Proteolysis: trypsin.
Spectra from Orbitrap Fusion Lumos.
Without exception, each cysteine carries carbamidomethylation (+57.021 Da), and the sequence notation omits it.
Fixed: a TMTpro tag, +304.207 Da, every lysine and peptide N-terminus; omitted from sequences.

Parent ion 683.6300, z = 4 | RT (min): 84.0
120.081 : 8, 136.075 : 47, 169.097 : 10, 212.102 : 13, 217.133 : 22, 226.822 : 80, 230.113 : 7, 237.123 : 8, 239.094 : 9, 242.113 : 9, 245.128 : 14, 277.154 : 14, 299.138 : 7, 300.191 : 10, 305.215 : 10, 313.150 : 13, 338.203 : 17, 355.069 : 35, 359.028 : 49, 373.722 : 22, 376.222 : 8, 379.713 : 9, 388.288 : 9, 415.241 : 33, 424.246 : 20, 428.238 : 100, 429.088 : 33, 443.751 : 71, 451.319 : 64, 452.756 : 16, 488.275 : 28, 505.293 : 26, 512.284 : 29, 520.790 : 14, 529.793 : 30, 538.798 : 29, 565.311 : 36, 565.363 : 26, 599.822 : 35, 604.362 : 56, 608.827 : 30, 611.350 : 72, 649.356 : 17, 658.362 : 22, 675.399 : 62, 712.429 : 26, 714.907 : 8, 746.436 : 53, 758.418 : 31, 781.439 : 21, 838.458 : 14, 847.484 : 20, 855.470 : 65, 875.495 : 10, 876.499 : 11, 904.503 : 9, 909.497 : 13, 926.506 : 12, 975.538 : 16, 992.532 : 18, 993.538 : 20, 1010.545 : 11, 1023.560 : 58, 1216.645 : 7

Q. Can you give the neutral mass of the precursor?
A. The expression (m/z − 1.00728) × 4 evaluates to 2730.491 Da.

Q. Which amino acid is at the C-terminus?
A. The residue is lysine (K).

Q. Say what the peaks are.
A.
mz,ion
451.319,y1 +K
611.350,y2 +C
758.418,y3 +F
379.713,y3²⁺
855.470,y4 +P
428.238,y4²⁺
926.506,y5 +A
1023.560,y6 +P
512.284,y6²⁺
993.538,y16²⁺
505.293,b2 +EA
604.362,b3 +V
675.399,b4 +A
746.436,b5 +A
847.484,b6 +T
904.503,b7 +G
975.538,b8 +A
1216.645,b11-H2O
169.097,internal PA
212.102,internal ATG-H2O
217.133,internal PF-CO
230.113,internal ATG
245.128,internal PF
277.154,internal IY
300.191,internal SVI
376.222,internal VIY
120.081,imm(F)
136.075,imm(Y)
305.215,intact tag

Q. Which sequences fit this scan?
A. EAVAATGATASVIYVPAPFCK
ID confidence: 99%
Probable co-eluting peptide: YVDVGATYYFNK, 3+, precursor 683.37. Ions: y2 565.363, y3 712.429, b4 781.439, b5 838.458, y4 875.495, b6 909.497, b7 1010.545